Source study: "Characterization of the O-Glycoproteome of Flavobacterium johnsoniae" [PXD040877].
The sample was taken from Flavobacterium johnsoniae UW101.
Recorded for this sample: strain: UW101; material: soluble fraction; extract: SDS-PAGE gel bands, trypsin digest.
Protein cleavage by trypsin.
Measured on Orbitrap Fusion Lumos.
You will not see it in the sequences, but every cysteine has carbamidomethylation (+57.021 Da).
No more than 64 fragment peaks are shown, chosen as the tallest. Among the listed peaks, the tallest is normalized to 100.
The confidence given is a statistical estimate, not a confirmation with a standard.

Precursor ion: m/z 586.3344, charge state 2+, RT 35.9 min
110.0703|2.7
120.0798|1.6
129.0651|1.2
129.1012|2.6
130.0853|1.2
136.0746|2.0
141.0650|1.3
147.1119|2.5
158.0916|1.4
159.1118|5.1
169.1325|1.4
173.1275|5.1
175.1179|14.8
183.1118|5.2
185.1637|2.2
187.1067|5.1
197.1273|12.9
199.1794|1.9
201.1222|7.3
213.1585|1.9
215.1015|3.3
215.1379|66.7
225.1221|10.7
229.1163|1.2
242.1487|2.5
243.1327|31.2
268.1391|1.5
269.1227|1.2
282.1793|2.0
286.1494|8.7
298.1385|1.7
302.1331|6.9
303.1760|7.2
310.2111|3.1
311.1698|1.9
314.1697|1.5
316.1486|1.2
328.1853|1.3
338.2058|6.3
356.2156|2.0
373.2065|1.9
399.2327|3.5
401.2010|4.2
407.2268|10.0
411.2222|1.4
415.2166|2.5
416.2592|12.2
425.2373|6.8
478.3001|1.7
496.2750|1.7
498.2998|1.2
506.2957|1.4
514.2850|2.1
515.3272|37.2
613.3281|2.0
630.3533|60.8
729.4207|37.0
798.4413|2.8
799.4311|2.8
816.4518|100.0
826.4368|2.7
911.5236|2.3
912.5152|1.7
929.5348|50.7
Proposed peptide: ELLSVDVIQR
Chance of being right: 99%
PTMs: none
Chemical formula: C51H90N14O17
Error: -5.6 ppm
Cleavages seen: 8 of 9
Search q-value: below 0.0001
From protein: GSCFA domain-containing protein (Fjoh_1897, A5FIN8)
Location: 154-163
Precursor neutral mass: 1170.654 Da
Peak assignments: y1-NH3 = 158.0916; SV-CO internal = 159.1118; LS-CO internal = 173.1275; y1 = 175.1179; LS-H2O internal = 183.1118; VI-CO internal = 185.1637; SV internal = 187.1067; LS internal = 201.1222; VI internal = 213.1585; VD internal = 215.1015; a2 = 215.1379; b2-H2O = 225.1221; IQ internal = 242.1487; b2 = 243.1327; y2-NH3 = 286.1494; SVD internal = 302.1331; y2 = 303.1760; VDV internal = 314.1697; DVI internal = 328.1853; b3-H2O = 338.2058; b3 = 356.2156; y3-NH3 = 399.2327; SVDV internal = 401.2010; LSVD internal = 415.2166; y3 = 416.2592; b4-H2O = 425.2373; y4-NH3 = 498.2998; y4 = 515.3272; y5-NH3 = 613.3281; y5 = 630.3533; y6 = 729.4207; y7-H2O = 798.4413; y7-NH3 = 799.4311; y7 = 816.4518; y8-H2O = 911.5236; y8-NH3 = 912.5152; y8 = 929.5348